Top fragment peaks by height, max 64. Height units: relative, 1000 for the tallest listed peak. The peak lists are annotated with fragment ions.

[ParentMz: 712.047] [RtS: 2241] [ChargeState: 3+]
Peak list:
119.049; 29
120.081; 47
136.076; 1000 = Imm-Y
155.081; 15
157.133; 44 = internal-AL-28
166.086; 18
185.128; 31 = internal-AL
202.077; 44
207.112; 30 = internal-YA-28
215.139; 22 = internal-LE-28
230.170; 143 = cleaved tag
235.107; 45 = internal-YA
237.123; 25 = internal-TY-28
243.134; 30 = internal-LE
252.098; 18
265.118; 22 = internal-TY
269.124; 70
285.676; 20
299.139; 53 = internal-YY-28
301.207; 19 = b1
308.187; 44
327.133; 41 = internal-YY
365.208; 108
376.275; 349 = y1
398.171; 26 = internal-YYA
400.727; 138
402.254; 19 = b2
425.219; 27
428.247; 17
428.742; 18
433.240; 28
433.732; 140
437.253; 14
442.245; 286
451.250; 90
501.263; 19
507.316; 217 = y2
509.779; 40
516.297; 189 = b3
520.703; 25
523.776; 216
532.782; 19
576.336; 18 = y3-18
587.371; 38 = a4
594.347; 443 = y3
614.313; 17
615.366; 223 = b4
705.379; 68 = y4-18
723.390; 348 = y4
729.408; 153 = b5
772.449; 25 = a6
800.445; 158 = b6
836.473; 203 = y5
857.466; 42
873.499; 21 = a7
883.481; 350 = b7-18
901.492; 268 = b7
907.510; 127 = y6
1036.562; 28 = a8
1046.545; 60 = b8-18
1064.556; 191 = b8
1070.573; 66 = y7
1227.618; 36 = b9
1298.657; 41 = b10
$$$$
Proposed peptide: [+229.1629]-ATNVNATYYALESMK[+229.1629]
Confidence in the match: firm, 99%
Modifications: a TMT 6/10/11-plex tag on the N-terminus and a TMT 6/10/11-plex tag on K15
Formula: C89[13C]8H154N20[15N]2O29S
Calculated mass: 2133.1182 Da
Explained intensity: 77%
Cleavages seen: 14 of 14
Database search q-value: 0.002
Neutral mass: 2133.119 Da

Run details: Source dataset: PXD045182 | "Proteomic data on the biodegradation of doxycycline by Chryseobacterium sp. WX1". Derived from Chryseobacterium sp. P567. Protein digestion was performed with trypsin. Spectra were recorded on Orbitrap Exploris 480 using HCD fragmentation.